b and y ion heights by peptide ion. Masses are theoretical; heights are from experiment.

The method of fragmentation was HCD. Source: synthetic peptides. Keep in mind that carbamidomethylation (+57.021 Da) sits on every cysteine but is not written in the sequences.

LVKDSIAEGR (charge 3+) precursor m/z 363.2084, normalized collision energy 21
175.119 18 y(1)
181.095 6 y(3)^2
213.160 78 b(2)
216.614 138 y(4)^2
228.644 2 b(4)^2
232.140 237 y(2)
272.160 15 b(5)^2
273.156 9 y(5)^2
328.703 19 b(6)^2
341.255 3 b(3)
361.183 442 y(3)
364.221 10 b(7)^2
428.742 3 b(8)^2
432.220 999 y(4)
438.233 324 y(8)^2
456.282 17 b(4)
487.767 219 y(9)^2
543.314 170 b(5)
545.304 16 y(5)
632.336 23 y(6)
656.398 84 b(6)
727.435 14 b(7)
747.363 54 y(7)
875.458 1 y(8)

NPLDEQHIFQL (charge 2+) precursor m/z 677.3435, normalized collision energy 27
132.102 111 y(1)
212.103 339 b(2)
260.160 501 y(2)
325.187 504 b(3)
407.229 307 y(3)
417.691 212 b(7)^2
440.214 183 b(4)
474.233 275 b(8)^2
520.313 34 y(4)
547.767 282 b(9)^2
569.257 84 b(5)
571.796 49 y(9)^2
611.796 999 b(10)^2
620.322 819 y(10)^2
657.372 146 y(5)
697.315 96 b(6)
785.430 92 y(6)
834.374 352 b(7)
914.473 199 y(7)
947.458 533 b(8)
1029.500 802 y(8)
1094.526 649 b(9)
1142.584 286 y(9)
1222.585 51 b(10)
1239.637 25 y(10)

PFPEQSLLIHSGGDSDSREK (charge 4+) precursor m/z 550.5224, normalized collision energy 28
147.113 20 y(1)
245.128 215 b(2)
260.148 61 y(4)^2
276.155 5 y(2)
317.661 5 y(5)^2
342.181 4 b(3)
361.177 68 y(6)^2
392.174 23 y(11)^3
429.869 20 y(12)^3
467.564 9 y(13)^3
471.224 5 b(4)
475.712 17 y(9)^2
505.258 6 y(14)^3
519.289 24 y(4)
534.269 8 y(15)^3
576.955 7 y(16)^3
581.816 8 b(10)^2
587.758 109 y(11)^2
599.282 11 b(5)
625.332 5 b(11)^2
634.315 12 y(5)
644.300 58 y(12)^2
652.320 999 y(18)^3
686.314 19 b(6)
700.842 64 y(13)^2
701.343 97 y(19)^3
721.348 11 y(6)
739.867 19 b(14)^2
757.384 15 y(14)^2
799.398 11 b(7)
800.900 47 y(15)^2
840.897 12 b(16)^2
864.929 72 y(16)^2
912.483 13 b(8)
929.451 39 y(17)^2
950.417 12 y(9)
1037.449 20 y(10)

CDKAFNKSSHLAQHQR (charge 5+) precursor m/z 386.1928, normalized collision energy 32
175.119 606 y(1)
220.622 335 y(3)^2
276.065 223 b(2)
297.163 269 y(7)^3
303.178 760 y(2)
320.170 520 y(5)^2
376.712 247 y(6)^2
440.236 973 y(3)
445.241 223 y(7)^2
475.197 238 b(4)
532.273 361 y(9)^2
568.295 535 y(4)
596.321 126 y(10)^2
639.332 999 y(5)
752.416 457 y(6)

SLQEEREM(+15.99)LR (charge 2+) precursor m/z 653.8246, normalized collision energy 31
175.119 999 y(1)
201.123 411 b(2)
288.203 280 y(2)
329.182 161 b(3)
360.695 465 y(5)^2
425.216 557 y(6)^2
435.238 219 y(3)
458.225 130 b(4)
489.737 34 y(7)^2
510.227 31 b(8)^2
553.767 99 y(8)^2
564.281 188 y(4)
610.309 43 y(9)^2
720.382 28 y(5)
743.368 172 b(6)
872.411 426 b(7)
1019.446 136 b(8)
1132.530 234 b(9)

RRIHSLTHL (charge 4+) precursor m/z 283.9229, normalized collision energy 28
132.102 346 y(1)
157.108 406 b(2)^2
188.456 181 b(4)^3
213.650 66 b(3)^2
217.466 143 b(5)^3
269.161 722 y(2)
282.180 999 b(4)^2
313.210 143 b(2)
325.696 499 b(5)^2
326.194 164 y(8)^3
334.530 44 b(8)^3
370.208 619 y(3)
382.238 340 b(6)^2
426.294 207 b(3)
432.762 173 b(7)^2
483.293 115 y(4)
563.352 43 b(4)
570.325 64 y(5)

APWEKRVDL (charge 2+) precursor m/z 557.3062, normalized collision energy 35
132.102 15 y(1)
169.097 159 b(2)
247.129 26 y(2)
355.176 38 b(3)
384.711 28 b(6)^2
434.245 16 b(7)^2
473.261 228 y(7)^2
484.219 26 b(4)
491.759 112 b(8)^2
502.298 75 y(4)
521.788 999 y(8)^2
630.393 338 y(5)
759.436 584 y(6)
768.415 7 b(6)
945.515 750 y(7)
982.510 8 b(8)
1042.568 62 y(8)

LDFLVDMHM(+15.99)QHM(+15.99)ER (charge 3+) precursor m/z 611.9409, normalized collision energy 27
175.119 73 y(1)
229.118 274 b(2)
376.187 289 b(3)
489.271 33 b(4)
500.708 73 y(7)^2
566.228 245 y(8)^2
588.256 27 y(4)
623.742 348 y(9)^2
673.276 999 y(10)^2
729.818 548 y(11)^2
803.352 763 y(12)^2
860.866 424 y(13)^2
863.350 26 y(6)